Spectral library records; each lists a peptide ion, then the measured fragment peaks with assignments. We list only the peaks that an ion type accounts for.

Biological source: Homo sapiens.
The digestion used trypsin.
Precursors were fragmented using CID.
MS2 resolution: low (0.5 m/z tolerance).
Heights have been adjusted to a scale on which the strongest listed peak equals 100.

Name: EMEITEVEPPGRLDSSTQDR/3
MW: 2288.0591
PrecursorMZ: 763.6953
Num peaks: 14
485.15 9 b4-H2O
568.06 10 y10 2+
586.24 8 b5-H2O
634.18 7 y17 3+
664.96 100 y12 2+
693.33 9 y6
729.58 49 y13 2+
779.11 29 y14 2+
843.75 31 y15 2+
894.06 45 y16 2+
921.46 8 y8
950.61 13 y17 2+
961.47 12 b8
1015.24 11 y18 2+
Est. probability: 99%

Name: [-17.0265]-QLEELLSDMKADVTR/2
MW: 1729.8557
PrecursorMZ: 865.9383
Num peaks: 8
483.31 49 b4
561.27 46 y5
596.27 60 b5
689.51 54 y6
820.49 59 y7
1022.54 100 y9
1023.57 43 y9 isotope
1135.57 55 y10
Est. probability: 99%